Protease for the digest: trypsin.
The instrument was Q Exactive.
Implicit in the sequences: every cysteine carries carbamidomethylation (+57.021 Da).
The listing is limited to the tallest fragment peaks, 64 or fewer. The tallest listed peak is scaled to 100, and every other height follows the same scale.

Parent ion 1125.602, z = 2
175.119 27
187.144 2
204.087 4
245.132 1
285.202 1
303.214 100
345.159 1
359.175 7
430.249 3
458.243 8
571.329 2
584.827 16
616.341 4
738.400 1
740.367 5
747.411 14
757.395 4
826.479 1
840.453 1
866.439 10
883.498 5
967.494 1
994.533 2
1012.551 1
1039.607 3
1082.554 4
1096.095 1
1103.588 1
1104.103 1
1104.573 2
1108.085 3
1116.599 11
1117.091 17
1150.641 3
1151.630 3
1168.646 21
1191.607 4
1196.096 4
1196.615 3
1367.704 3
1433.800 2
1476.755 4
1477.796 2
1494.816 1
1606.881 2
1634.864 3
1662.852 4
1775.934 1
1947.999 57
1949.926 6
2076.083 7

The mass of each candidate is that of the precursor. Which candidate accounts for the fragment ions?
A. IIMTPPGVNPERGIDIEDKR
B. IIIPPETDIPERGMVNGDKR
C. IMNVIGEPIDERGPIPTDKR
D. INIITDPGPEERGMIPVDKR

Candidate C. Looking at matched b and y ions, we get 5 for A, 5 for B, 19 for C and 4 for D.

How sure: 0.99
What each peak is: 303.214 [y2]; 1947.999 [b18]; 175.119 [y1]; 1168.646 [y10]; 1117.091 [prec-NH3++]; 584.827 [y10++]; 747.411 [y13++]; 1116.599 [prec-H2O++]; 458.243 [b4]; 2076.083 [b19]; 359.175 [b3]; 883.498 [y8]; 740.367 [b7-NH3]; 1082.554 [b10]; 616.341 [y5]; 757.395 [b7]; 1662.852 [y15-NH3]; 1367.704 [b12]; 1151.630 [y10-NH3]; 1634.864 [b15]; 1150.641 [y10-H2O]; 1039.607 [y9]; 430.249 [a4]; 571.329 [b5]; 994.533 [y18-H2O++]; 826.479 [y7]; 245.132 [b2]; 1775.934 [y16-NH3]; 345.159 [internal MNV]; 285.202 [y2-H2O]; 738.400 [y13-H2O++]